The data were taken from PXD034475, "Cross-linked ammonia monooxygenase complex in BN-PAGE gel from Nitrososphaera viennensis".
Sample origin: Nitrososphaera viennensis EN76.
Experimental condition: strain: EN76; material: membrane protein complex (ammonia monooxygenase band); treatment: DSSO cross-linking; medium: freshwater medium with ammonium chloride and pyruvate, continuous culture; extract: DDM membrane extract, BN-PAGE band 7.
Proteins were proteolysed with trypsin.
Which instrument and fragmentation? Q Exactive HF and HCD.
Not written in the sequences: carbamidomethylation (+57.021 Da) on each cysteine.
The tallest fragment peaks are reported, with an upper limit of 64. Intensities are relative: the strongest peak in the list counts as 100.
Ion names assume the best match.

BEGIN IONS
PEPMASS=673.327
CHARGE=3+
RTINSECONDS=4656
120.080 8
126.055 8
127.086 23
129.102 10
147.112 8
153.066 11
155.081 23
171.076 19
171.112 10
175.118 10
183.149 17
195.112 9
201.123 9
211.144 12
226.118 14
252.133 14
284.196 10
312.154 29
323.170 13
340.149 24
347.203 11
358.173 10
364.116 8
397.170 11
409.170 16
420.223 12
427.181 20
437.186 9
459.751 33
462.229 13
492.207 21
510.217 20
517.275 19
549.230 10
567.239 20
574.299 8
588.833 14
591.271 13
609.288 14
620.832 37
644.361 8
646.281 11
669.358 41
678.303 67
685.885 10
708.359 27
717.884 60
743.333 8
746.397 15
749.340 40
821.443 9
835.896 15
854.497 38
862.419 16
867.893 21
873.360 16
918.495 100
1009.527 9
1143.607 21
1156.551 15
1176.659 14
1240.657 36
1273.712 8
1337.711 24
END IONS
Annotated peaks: y(1) = 175.118, y(3) = 347.203, y(4) = 462.229, y(5) = 591.271, y(6) = 678.303, y(7) = 749.340, y(8) = 862.419, y(16)^2 = 867.893, b(2) = 171.112, b(3) = 284.196, b(11) = 1156.551, y(16)-CH4SO^2 = 835.896
What it could be:
  LGLPPSDISEM[Oxidation]LASEDATR: 99%
Elemental formula: C84H140N22O33S
Theoretical neutral mass: 2016.9674 Da
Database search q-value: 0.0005
Source protein: Putative anaerobic ribonucleoside-triphosphate reductase (NVIE_020280, A0A060HM85)
Position in protein: 202-220
Measured neutral mass: 2016.959 Da
Stretches of unproven order: L1-G2, P4-M11, A17-T18